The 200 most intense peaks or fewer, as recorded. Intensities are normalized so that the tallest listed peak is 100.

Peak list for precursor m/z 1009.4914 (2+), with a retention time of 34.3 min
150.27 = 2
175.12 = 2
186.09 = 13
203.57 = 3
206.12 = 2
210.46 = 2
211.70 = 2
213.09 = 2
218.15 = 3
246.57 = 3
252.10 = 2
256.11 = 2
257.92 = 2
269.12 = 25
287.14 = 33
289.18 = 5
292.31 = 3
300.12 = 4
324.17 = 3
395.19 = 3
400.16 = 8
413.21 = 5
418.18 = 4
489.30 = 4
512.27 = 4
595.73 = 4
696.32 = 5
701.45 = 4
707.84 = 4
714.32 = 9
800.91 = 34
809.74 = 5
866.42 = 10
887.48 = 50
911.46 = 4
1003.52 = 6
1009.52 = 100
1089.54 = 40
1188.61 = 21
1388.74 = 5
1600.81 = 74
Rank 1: GQTMPDSLVSDPETATVAAK
ID confidence: near certain
Mods: none | Elemental formula: C84H140N22O33S | Calculated mass: 2016.9674 Da | Precursor mass error: +0.4 ppm | Share of listed intensity explained: 67% | Bond coverage: 10 of 19 | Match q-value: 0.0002 | Measured neutral mass: 2016.968 Da
Ion assignments:
y2 218.15
y3 289.18
y5 489.30
y9 887.48
y11 1089.54
y12 1188.61
y14 1388.74
y16 1600.81
y16++ 800.91
y17++ 866.42
b2 186.09
b3 287.14
b4 418.18
b3-H2O 269.12
b4-H2O 400.16
PD internal 213.09
PDS internal 300.12
PDSL internal 413.21
PDSLV internal 512.27

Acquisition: The sample derives from Arabidopsis thaliana. enzyme=trypsin.